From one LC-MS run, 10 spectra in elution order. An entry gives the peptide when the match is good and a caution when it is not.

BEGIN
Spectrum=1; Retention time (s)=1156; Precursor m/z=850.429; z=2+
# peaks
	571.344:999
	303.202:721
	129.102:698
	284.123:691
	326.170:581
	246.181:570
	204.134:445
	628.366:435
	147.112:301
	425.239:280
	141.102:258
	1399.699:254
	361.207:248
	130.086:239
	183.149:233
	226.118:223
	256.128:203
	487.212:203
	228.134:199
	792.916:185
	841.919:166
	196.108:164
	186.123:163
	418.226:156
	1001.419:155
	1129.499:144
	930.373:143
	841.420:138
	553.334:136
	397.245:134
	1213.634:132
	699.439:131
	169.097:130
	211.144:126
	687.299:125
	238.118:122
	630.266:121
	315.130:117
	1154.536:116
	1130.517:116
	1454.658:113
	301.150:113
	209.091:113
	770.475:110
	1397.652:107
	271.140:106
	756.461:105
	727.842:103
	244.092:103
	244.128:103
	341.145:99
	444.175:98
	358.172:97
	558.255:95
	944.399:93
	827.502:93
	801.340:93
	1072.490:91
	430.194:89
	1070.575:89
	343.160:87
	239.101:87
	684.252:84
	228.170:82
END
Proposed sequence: unassigned

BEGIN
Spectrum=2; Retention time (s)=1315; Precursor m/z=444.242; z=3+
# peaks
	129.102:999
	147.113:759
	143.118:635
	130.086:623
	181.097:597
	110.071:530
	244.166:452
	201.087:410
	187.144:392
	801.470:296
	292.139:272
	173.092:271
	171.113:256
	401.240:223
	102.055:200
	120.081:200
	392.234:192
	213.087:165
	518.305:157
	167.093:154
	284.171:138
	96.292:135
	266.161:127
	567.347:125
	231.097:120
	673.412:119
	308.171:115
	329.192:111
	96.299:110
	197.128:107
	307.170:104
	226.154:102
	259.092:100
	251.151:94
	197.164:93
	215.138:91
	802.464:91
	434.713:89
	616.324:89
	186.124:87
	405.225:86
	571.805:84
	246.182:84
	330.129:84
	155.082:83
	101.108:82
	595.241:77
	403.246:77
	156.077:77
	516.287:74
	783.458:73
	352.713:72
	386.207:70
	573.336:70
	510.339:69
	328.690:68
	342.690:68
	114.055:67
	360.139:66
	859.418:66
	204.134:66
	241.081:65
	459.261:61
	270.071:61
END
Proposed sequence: VAEETPH(cam)LIHK, strong
Organism: Escherichia coli
Fragment ions: y(1) = 147.113 | y(2) = 284.171 | y(4) = 510.339 | y(5)^2 = 352.713 | y(6) = 801.470 | y(6)^2 = 401.240 | y(8)^2 = 516.287 | y(10)^2 = 616.324 | b(2) = 171.113 | y(1)-H2O = 129.102 | y(1)-NH3 = 130.086 | y(2)-H2O = 266.161 | y(9)-H2O^2 = 571.805 | a(2) = 143.118 | AEE internal = 330.129 | EET internal = 360.139 | PH(cam)L internal = 405.225 | PH(cam)LI internal = 518.305 | imm(K) = 101.108 | imm(E) = 102.055 | imm(H) = 110.071

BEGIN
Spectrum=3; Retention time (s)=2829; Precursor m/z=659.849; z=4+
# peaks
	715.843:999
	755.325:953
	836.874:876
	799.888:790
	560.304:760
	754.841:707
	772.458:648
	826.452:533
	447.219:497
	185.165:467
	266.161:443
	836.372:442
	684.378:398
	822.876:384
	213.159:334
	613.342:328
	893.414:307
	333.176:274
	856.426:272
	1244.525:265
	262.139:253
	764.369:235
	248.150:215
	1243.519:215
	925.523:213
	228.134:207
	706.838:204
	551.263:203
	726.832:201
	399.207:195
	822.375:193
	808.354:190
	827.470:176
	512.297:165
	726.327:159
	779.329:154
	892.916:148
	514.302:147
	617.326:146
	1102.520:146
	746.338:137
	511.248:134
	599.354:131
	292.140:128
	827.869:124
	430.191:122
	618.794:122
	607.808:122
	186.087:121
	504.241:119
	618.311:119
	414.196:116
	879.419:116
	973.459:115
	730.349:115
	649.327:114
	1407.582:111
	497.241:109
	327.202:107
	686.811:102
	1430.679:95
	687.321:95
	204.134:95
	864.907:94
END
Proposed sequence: YELH(cam)HHVQITDPAIVAAATLSHR, very weak; else YELHH(cam)HVQITDPAIVAAATLSHR, very weak; else YELHHH(cam)VQITDPAIVAAATLSHR, very weak; else (cam)-YELHHHVQITDPAIVAAATLSHR, very weak
The peaks do not settle the modification site.
Fragment ions, assuming the first: y(3) = 399.207 | y(4) = 512.297 | y(5) = 613.342 | y(6) = 684.378 | y(8) = 826.452 | y(9) = 925.523 | b(6)^3 = 292.140 | b(7) = 973.459 | b(8)^2 = 551.263 | b(9)^2 = 607.808 | b(11) = 1430.679 | b(11)^2 = 715.843 | b(12)^2 = 764.369 | b(13)^2 = 799.888 | b(14)^2 = 856.426 | b(10)-H2O^2 = 649.327 | b(11)-H2O^2 = 706.838

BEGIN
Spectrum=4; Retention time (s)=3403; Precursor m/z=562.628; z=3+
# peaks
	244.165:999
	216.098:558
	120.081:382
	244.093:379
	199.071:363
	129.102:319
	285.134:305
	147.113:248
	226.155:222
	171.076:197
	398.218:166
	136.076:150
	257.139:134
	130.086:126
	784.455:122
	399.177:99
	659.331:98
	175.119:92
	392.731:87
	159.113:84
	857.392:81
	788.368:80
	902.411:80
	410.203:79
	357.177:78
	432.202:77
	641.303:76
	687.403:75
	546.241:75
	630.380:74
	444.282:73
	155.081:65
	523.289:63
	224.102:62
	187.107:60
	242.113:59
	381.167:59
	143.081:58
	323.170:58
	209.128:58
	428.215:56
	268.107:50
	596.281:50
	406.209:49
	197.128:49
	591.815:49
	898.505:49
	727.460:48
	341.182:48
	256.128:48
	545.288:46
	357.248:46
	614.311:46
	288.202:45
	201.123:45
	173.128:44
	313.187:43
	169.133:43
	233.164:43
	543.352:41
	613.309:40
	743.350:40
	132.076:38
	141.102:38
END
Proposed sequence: (cam)-GEIFHFNPGSVSIPK, moderate
Fragment ions: y(1) = 147.113 | y(2) = 244.165 | y(3) = 357.248 | y(4) = 444.282 | y(5) = 543.352 | y(6) = 630.380 | y(7) = 687.403 | y(8) = 784.455 | y(8)^2 = 392.731 | y(9) = 898.505 | y(10)^2 = 523.289 | y(11)^2 = 591.815 | b(2) = 244.093 | b(3) = 357.177 | b(5) = 641.303 | b(6) = 788.368 | b(7) = 902.411 | y(1)-H2O = 129.102 | y(1)-NH3 = 130.086 | y(2)-H2O = 226.155 | a(2) = 216.098 | a(5) = 613.309 | PG internal = 155.081 | SV-CO internal = 159.113 | SI-CO internal = 173.128 | SV internal = 187.107 | SI internal = 201.123 | PGS-H2O internal = 224.102 | PGS internal = 242.113 | FH-CO internal = 257.139 | FH internal = 285.134 | PGSV internal = 341.182 | IFH internal = 398.218 | HFN internal = 399.177 | PGSVS internal = 428.215 | FHF internal = 432.202 | IFHF internal = 545.288 | FHFN internal = 546.241 | imm(F) = 120.081

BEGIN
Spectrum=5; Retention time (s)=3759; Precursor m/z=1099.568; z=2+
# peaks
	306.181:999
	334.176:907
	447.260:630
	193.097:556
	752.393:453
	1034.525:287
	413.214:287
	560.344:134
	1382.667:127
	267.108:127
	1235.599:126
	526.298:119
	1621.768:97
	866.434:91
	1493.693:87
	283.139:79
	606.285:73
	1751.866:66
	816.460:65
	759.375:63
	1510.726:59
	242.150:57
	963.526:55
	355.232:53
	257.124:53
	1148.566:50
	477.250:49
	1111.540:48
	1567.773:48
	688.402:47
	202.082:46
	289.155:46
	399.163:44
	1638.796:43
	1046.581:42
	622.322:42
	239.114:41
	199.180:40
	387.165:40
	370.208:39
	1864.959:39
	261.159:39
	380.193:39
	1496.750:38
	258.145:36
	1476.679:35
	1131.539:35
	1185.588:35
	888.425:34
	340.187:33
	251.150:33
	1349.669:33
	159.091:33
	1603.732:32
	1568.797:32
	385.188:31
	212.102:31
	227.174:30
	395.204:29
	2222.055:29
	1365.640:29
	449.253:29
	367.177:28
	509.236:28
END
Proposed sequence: (cam)-YLLLQQFSNPANPEIHEK, moderate
Fragment ions: y(3) = 413.214 | y(4) = 526.298 | y(6) = 752.393 | y(7) = 866.434 | y(9) = 1034.525 | y(10) = 1148.566 | y(11) = 1235.599 | y(12) = 1382.667 | y(13) = 1510.726 | y(14) = 1638.796 | y(15) = 1751.866 | y(16) = 1864.959 | b(2) = 334.176 | b(3) = 447.260 | b(4) = 560.344 | b(5) = 688.402 | b(6) = 816.460 | b(7) = 963.526 | y(2)-H2O = 258.145 | y(3)-H2O = 395.204 | y(10)-NH3 = 1131.539 | y(12)-NH3 = 1365.640 | y(13)-NH3 = 1493.693 | y(14)-NH3 = 1621.768 | a(1) = 193.097 | a(2) = 306.181 | LL-CO internal = 199.180 | SN internal = 202.082 | NP internal = 212.102 | LL internal = 227.174 | HE-CO internal = 239.114 | LQ internal = 242.150 | IH internal = 251.150 | QQ internal = 257.124 | HE internal = 267.108 | NPA internal = 283.139 | PEI internal = 340.187 | LLQ internal = 355.232 | LQQ internal = 370.208 | EIH internal = 380.193 | EIHE internal = 509.236 | PEIHE internal = 606.285 | PANPEI internal = 622.322

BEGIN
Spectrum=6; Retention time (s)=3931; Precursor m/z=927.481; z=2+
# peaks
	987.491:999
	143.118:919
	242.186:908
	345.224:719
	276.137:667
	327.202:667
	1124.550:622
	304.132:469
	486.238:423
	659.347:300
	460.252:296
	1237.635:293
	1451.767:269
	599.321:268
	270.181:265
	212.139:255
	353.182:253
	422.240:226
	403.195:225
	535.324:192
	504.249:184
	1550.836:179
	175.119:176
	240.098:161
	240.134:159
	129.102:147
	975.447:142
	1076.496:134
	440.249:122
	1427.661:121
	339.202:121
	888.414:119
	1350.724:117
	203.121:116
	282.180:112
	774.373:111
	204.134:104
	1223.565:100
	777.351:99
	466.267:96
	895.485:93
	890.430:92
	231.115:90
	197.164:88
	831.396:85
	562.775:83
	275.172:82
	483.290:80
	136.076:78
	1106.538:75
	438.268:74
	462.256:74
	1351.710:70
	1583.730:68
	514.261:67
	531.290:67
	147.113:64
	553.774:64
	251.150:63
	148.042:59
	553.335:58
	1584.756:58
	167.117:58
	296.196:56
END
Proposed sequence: (cam)-M(ox)VVTLIHPIAMDDGLR, moderate
Fragment ions: y(1) = 175.119 | y(3) = 345.224 | y(4) = 460.252 | y(7) = 777.351 | y(9) = 987.491 | y(10) = 1124.550 | y(10)^2 = 562.775 | y(11) = 1237.635 | y(12) = 1350.724 | y(13) = 1451.767 | y(14) = 1550.836 | b(2) = 304.132 | b(4) = 504.249 | y(10)-H2O = 1106.538 | y(10)-H2O^2 = 553.774 | b(2)-CH4SO = 240.134 | b(3)-CH4SO = 339.202 | b(4)-CH4SO = 440.249 | b(4)-H2O = 486.238 | b(5)-CH4SO = 553.335 | b(5)-H2O = 599.321 | a(2) = 276.137 | p-CH4SO^2 = 895.485 | IH internal = 251.150 | PIA internal = 282.180

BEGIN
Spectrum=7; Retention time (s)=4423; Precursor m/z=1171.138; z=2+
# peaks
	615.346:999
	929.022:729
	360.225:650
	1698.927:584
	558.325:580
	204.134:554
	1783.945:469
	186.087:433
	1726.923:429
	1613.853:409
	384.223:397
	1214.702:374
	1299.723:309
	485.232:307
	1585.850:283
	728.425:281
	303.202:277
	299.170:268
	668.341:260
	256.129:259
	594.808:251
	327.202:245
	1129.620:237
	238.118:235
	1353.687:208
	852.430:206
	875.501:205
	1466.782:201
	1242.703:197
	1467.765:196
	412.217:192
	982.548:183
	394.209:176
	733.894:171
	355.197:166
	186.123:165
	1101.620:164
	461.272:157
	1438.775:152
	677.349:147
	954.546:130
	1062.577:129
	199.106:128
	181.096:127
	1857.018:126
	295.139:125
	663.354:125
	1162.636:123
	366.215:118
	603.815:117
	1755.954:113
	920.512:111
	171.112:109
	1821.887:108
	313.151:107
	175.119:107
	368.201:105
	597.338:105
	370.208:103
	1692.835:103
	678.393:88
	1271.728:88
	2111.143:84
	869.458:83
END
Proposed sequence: (cam)-AGLADPNRPIGSFLFLGPTGVGK, weak
Fragment ions: y(2) = 204.134 | y(3) = 303.202 | y(4) = 360.225 | y(5) = 461.272 | y(6) = 558.325 | y(7) = 615.346 | y(8) = 728.425 | y(9) = 875.501 | y(18) = 1857.018 | y(18)^2 = 929.022 | b(2) = 186.087 | b(3) = 299.170 | b(4) = 370.208 | b(5) = 485.232 | b(8) = 852.430 | b(10) = 1062.577 | b(12)^2 = 603.815 | b(13) = 1353.687 | b(13)^2 = 677.349 | b(14) = 1466.782 | b(14)^2 = 733.894 | b(15) = 1613.853 | b(16) = 1726.923 | b(17) = 1783.945 | y(2)-H2O = 186.123 | y(7)-H2O = 597.338 | y(18)-NH3^2 = 920.512 | b(12)-H2O^2 = 594.808 | b(13)-H2O^2 = 668.341 | a(14) = 1438.775 | a(15) = 1585.850 | a(16) = 1698.927 | a(17) = 1755.954 | p-NH3^2 = 1162.636 | GL internal = 171.112 | PT-H2O internal = 181.096 | PT internal = 199.106 | GPT-H2O internal = 238.118 | GPT internal = 256.129 | GPTG internal = 313.151 | PIGS internal = 355.197 | PNR internal = 368.201 | PTGVG internal = 412.217

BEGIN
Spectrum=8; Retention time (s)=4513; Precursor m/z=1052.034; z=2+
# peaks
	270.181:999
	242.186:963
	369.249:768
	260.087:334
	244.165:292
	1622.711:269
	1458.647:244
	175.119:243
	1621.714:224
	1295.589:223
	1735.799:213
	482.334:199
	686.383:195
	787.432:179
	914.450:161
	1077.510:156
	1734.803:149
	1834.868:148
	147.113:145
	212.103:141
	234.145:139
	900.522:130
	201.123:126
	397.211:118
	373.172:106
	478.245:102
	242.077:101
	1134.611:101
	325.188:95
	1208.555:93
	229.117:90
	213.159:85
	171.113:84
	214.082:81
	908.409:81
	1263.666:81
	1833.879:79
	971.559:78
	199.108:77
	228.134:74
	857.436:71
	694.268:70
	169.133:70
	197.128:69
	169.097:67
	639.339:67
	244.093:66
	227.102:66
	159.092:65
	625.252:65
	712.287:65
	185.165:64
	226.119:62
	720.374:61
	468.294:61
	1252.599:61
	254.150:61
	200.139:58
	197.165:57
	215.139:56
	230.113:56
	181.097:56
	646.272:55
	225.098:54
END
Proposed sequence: (cam)-SDLSADINEHLIVELYSK, weak
Fragment ions: y(1) = 147.113 | y(2) = 234.145 | y(3) = 397.211 | y(5) = 639.339 | b(2) = 260.087 | b(3) = 373.172 | b(6) = 646.272 | b(11) = 1252.599 | y(15)-NH3^2 = 857.436 | b(2)-H2O = 242.077

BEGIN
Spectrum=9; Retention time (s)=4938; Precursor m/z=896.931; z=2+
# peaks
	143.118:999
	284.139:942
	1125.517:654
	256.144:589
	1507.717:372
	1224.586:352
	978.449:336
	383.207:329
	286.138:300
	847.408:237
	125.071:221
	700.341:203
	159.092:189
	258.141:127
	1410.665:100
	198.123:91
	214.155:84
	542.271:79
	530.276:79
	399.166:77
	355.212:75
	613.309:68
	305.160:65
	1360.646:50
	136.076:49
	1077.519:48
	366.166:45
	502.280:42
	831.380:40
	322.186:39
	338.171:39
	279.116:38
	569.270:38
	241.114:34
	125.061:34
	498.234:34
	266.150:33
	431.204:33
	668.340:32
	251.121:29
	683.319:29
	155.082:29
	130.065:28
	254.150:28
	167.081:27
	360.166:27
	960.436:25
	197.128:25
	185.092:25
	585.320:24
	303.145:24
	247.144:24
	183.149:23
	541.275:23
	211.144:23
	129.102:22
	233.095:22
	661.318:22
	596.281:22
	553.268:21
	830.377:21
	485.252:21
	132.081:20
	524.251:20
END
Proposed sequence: (cam)-LDPWVFMFSAGYRF, moderate
Fragment ions: y(2) = 322.186 | y(3) = 485.252 | y(4) = 542.271 | y(5) = 613.309 | y(6) = 700.341 | y(7) = 847.408 | y(8) = 978.449 | y(9) = 1125.517 | y(10) = 1224.586 | y(11) = 1410.665 | y(12) = 1507.717 | b(2) = 286.138 | b(4) = 569.270 | b(5) = 668.340 | y(2)-NH3 = 305.160 | y(5)-NH3 = 596.281 | y(6)-NH3 = 683.319 | y(7)-NH3 = 830.377 | y(8)-H2O = 960.436 | a(1) = 143.118 | a(2) = 258.141 | a(4) = 541.275 | VF internal = 247.144 | FM-CO internal = 251.121 | PW-CO internal = 256.144 | FM internal = 279.116 | PW internal = 284.139 | PWV internal = 383.207 | DPW internal = 399.166 | DPWV internal = 498.234 | PWVF internal = 530.276 | PWVFM internal = 661.318 | imm(Y) = 136.076 | imm(W) = 159.092

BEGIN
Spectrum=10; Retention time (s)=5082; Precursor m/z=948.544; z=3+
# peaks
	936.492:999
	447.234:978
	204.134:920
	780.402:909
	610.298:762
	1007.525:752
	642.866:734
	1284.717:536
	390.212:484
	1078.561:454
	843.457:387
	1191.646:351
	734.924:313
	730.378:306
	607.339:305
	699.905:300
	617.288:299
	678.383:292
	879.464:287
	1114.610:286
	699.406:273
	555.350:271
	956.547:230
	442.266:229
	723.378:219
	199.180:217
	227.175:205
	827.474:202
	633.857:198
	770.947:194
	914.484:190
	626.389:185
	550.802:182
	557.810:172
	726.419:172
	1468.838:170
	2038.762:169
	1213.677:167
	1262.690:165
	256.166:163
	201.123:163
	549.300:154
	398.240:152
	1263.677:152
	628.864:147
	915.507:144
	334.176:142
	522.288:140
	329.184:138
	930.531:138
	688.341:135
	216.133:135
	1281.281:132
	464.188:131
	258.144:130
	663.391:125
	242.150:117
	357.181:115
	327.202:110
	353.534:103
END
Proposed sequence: SKNN(deam)TALILSAVAIAIALAAGVGLYGWGK, weak; else SKN(deam)NTALILSAVAIAIALAAGVGLYGWGK, weak
The peaks do not settle the modification site.
Fragment ions, assuming the first: y(2) = 204.134 | y(3) = 390.212 | y(4) = 447.234 | y(5) = 610.298 | y(6) = 723.378 | y(7) = 780.402 | y(8) = 879.464 | y(9) = 936.492 | y(10) = 1007.525 | y(11) = 1078.561 | y(12) = 1191.646 | y(13) = 1262.690 | b(2) = 216.133 | b(6) = 617.288 | b(7) = 730.378 | b(8) = 843.457 | b(9) = 956.547 | b(10)^2 = 522.288 | b(11) = 1114.610 | b(11)^2 = 557.810 | b(12) = 1213.677 | b(12)^2 = 607.339 | b(13) = 1284.717 | b(13)^2 = 642.866 | b(14)^2 = 699.406 | b(15) = 1468.838 | b(15)^2 = 734.924 | b(7)-NH3^2 = 357.181 | b(11)-NH3^2 = 549.300 | b(13)-H2O^2 = 633.857 | b(15)-NH3^2 = 726.419 | LI-CO internal = 199.180 | LS internal = 201.123 | LI internal = 227.175 | AVA internal = 242.150 | AIA internal = 256.166 | SAV internal = 258.144 | ALAA internal = 327.202 | SAVA internal = 329.184 | GLY internal = 334.176 | b(14)^2 isotope = 699.905

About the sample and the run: Species sampled: Escherichia coli. Proteins were subjected to digestion with trypsin. Mass spectrometer Q Exactive, fragmentation HCD.